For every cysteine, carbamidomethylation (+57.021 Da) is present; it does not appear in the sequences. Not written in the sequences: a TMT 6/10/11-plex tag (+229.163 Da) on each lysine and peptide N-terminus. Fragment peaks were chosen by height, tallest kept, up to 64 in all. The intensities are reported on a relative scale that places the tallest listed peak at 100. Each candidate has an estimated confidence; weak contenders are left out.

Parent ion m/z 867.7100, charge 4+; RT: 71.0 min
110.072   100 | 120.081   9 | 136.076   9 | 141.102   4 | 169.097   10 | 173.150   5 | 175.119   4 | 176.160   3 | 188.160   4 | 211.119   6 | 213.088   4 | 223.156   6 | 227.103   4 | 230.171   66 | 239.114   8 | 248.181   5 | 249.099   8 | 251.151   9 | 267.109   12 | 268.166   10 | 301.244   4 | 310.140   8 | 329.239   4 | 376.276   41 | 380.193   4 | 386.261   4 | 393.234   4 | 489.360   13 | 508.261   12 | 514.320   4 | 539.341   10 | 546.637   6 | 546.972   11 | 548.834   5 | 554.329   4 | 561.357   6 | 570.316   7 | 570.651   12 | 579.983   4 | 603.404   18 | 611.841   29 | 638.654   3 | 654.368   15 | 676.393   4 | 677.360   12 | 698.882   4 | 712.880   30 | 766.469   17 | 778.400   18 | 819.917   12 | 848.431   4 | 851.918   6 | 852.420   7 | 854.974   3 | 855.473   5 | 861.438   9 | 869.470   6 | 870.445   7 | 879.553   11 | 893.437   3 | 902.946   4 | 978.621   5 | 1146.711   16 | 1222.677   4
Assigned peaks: y1 at 376.276, y2 at 489.360, y3 at 603.404, y4 at 766.469, y5 at 879.553, b1 at 393.234, b2 at 508.261, b5++ at 554.329, b6 at 1222.677, b6++ at 611.841, b7++ at 677.360, b8++ at 712.880, int. TH-CO at 211.119, int. HL-CO at 223.156, int. EP at 227.103, int. TH at 239.114, int. HE-H2O at 249.099, int. HL at 251.151, int. HE at 267.109, int. LHE at 380.193, H immonium at 110.072, Y immonium at 136.076, cleaved tag at 230.171
Match: YDKIEDMAM[Oxidation]M[Oxidation]THLHEPGVLYNLK (moderate); else YDKIEDMAMM[Oxidation]THLHEP[Oxidation]GVLYNLK (very low)
These differ only in where the modification sits.
Protein match: Myosin-8 (Myh8, P13542)
Protein positions: 87-109
Organism: Mus musculus
Measured neutral mass: 3466.811 Da

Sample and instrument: The analysed material came from Mus musculus. Conditions of this sample: material: skeletal muscle. Digestion was done with trypsin. Measurements were performed with Q Exactive HF as the instrument.